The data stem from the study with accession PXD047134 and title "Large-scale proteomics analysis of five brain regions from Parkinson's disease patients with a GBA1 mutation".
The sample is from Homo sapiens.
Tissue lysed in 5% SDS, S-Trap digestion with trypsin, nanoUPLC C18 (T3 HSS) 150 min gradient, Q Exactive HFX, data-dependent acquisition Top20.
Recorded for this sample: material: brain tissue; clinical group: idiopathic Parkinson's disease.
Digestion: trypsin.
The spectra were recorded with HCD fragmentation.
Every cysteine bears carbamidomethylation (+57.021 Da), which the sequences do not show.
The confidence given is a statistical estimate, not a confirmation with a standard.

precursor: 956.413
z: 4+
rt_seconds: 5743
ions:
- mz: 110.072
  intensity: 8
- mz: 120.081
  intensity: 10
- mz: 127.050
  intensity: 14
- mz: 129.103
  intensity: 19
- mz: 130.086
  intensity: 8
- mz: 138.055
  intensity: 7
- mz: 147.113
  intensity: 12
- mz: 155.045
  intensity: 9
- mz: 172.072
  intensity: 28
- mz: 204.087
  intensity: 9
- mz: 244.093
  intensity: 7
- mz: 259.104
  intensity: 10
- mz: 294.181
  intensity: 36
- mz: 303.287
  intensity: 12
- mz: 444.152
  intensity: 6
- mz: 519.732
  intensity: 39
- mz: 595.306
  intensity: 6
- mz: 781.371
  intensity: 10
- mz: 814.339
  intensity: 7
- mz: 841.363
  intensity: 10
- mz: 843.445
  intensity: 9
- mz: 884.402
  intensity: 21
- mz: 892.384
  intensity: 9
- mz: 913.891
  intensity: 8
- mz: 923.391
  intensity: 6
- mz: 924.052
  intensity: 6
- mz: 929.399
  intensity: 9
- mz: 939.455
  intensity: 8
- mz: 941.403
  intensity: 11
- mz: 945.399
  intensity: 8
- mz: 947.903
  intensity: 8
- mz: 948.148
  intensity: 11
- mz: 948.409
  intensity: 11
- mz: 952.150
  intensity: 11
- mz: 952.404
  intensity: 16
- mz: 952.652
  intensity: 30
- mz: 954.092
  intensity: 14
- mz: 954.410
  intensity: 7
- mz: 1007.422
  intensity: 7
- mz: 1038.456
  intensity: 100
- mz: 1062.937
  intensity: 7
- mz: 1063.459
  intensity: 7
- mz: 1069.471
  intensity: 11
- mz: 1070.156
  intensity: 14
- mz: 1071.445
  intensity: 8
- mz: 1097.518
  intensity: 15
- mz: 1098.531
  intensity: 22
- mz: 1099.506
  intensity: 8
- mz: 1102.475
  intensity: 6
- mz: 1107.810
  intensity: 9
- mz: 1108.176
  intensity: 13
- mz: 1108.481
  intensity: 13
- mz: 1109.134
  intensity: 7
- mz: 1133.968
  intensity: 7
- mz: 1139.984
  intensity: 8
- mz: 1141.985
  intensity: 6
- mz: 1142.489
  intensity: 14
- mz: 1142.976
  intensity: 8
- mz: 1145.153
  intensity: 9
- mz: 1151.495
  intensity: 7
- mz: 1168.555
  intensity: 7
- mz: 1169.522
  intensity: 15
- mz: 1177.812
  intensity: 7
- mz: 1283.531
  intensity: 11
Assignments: 147.11 (y1), 294.18 (y2), 595.31 (y5), 781.37 (y7), 941.40 (y8), 1038.46 (y9), 519.73 (y9^2), 1283.53 (y11), 1007.42 (y17^2), 1071.45 (y18^2), 1139.98 (y19^2), 1069.47 (y27^3), 1107.81 (y28^3), 172.07 (b2), 259.10 (b3), 841.36 (b15^2), 1141.99 (b20^2), 129.10 (y1-H2O), 130.09 (y1-NH3), 923.39 (y8-H2O), 1151.50 (y10-H2O), 1062.94 (y18-NH3^2), 155.05 (b2-NH3), 952.15 (precursor-NH3^4), 244.09 (internal-DQ), 444.15 (internal-PCGE), 110.07 (Imm-H), 120.08 (Imm-F), 952.40 (precursor-NH3^4+i), 952.65 (precursor-NH3^4+2i), 1142.49 (b20^2+i)
Interpretation: GNSDQDSFLHENSLHQEESQKENMPCGETAEFK (confidence 90%)
Modifications: only the fixed ones | Calculated mass: 3821.6170 Da | Share of listed intensity explained: 59% | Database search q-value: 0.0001 | Species: Homo sapiens